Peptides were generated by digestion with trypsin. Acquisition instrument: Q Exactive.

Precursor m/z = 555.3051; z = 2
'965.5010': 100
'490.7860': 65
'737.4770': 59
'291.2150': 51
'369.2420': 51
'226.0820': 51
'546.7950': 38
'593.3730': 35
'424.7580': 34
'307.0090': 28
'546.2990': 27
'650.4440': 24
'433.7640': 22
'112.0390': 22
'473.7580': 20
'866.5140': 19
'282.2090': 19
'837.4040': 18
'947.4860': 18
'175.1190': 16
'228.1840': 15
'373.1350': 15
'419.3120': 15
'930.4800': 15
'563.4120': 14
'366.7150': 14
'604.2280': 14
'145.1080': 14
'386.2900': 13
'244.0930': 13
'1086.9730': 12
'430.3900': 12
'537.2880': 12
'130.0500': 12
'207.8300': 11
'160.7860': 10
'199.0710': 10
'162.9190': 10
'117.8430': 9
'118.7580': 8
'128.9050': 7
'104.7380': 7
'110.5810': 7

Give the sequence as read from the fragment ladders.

The precursor's neutral mass is 1108.596 Da, given m/z 555.3051 and charge 2+.

y series, read from the C-terminus, starting from water plus a proton (19.018):
y1 291.2150: +272.1972 = K(+144.10)
y2 563.4120: +272.1970 = K(+144.10)
y3 650.4440: +87.0320 = S
y4 737.4770: +87.0330 = S
y5 866.5140: +129.0370 = E
End of the y ladder to MH+: 243.09 = possibly D + Q, or E + N, or G + W

b series | from N-terminus | start H+ (1.007):
b1 130.0500: +129.0427 = a gap consistent with E
b2 244.0930: +114.0430 = N
b3 373.1350: +129.0420 = E

The steps fix {129.0427}NESSK(+144.10)K(+144.10), where a mass stands for residues that they leave open.

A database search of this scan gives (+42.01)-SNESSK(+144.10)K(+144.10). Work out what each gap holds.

(+42.01)-S weighs 129.043, for the gap of 129.0427.
Whole peptide: calculated 1108.597 Da, measured 1108.596.

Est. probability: 99%
Explained peaks: y(1) (291.2150), y(2) (563.4120), y(3) (650.4440), y(4) (737.4770), y(4)^2 (369.2420), y(5) (866.5140), y(5)^2 (433.7640), y(6)^2 (490.7860), b(1) (130.0500), b(2) (244.0930), b(3) (373.1350), y(5)-18^2 (424.7580), b(2)-18 (226.0820), precursor-18^2 (546.2990), precursor-17^2 (546.7950), intact tag (145.1080)